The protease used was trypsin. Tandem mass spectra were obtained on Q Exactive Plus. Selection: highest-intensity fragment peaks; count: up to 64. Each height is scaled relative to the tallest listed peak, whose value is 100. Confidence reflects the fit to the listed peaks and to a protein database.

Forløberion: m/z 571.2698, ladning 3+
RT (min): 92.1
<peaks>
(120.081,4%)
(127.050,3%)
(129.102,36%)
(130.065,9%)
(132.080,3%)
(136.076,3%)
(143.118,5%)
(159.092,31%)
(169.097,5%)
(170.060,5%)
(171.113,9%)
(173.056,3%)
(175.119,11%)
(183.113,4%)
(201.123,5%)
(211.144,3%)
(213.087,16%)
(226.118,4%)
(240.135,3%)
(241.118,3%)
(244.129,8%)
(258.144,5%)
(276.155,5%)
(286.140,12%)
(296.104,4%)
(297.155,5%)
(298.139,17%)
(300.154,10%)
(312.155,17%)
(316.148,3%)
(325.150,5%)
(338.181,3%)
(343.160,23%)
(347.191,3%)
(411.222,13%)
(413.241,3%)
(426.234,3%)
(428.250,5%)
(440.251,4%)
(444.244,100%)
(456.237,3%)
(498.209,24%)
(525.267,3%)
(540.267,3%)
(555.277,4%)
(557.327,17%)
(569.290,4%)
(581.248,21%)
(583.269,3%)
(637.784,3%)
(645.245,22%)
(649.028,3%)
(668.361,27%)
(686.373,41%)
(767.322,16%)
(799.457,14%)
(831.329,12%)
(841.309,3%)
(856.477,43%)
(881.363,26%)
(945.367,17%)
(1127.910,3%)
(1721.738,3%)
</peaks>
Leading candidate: LDKPDVVNWM(+15.99)C(+57.02)YR (0.99)
PTMs: oxidation on M10 and carbamidomethylation on C11
Elemental formula: C75H114N20O22S2
Calculated monoisotopic mass: 1710.7858 Da
Precursor mass error: +1.0 ppm
Cleavages seen: 8 of 12
Precursor neutral mass: 1710.788 Da
Ions assigned:
ion	m/z
imm. Y	136.08
imm. W	159.09
y1+	175.12
a2+	201.12
int PDV	312.16
y2+	338.18
int PDVV	411.22
int KPDV	440.25
y3+	498.21
b9-H2O++	525.27
b5+	569.29
y4-CH4SO+	581.25
y4+	645.25
b6+	668.36
y5-CH4SO+	767.32
y5+	831.33
y6-CH4SO+	881.36
y6+	945.37